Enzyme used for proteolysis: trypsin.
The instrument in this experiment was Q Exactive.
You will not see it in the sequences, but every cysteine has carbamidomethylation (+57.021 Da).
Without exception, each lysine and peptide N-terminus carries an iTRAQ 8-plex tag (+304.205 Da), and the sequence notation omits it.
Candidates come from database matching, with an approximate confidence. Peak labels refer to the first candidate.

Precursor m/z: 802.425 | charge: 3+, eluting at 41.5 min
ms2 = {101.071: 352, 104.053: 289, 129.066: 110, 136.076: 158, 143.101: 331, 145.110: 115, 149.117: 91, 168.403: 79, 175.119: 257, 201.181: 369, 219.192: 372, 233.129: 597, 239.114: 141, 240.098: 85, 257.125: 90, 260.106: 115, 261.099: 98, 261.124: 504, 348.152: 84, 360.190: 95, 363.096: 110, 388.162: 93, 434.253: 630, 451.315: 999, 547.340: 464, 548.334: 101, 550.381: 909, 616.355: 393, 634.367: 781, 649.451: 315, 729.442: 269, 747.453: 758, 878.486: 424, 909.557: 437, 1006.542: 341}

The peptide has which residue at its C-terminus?
That is lysine (K).

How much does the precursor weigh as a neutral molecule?
Multiplying (m/z − 1.00728) by 3 gives a neutral mass of 2404.253 Da.

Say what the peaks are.
451.315: y1 +K, 550.381: y2 +V, 649.451: y3 +V, 909.557: y5 +PY, 434.253: b1 +E, 547.340: b2 +I, 634.367: b3 +S, 747.453: b4 +I, 878.486: b5 +M, 1006.542: b6 +Q, 616.355: b3-H2O, 729.442: b4-H2O, 233.129: int(PY-CO), 257.125: int(QQ), 260.106: int(MQ), 261.124: int(PY), 348.152: int(SPY), 360.190: int(PYV), 363.096: int(CDS), 388.162: int(MQQ), 101.071: immonium Q, 104.053: immonium M, 136.076: immonium Y

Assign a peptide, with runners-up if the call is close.
EISIMQQCDSPYVVK
Reliability: almost certain
Lower-ranked matches: none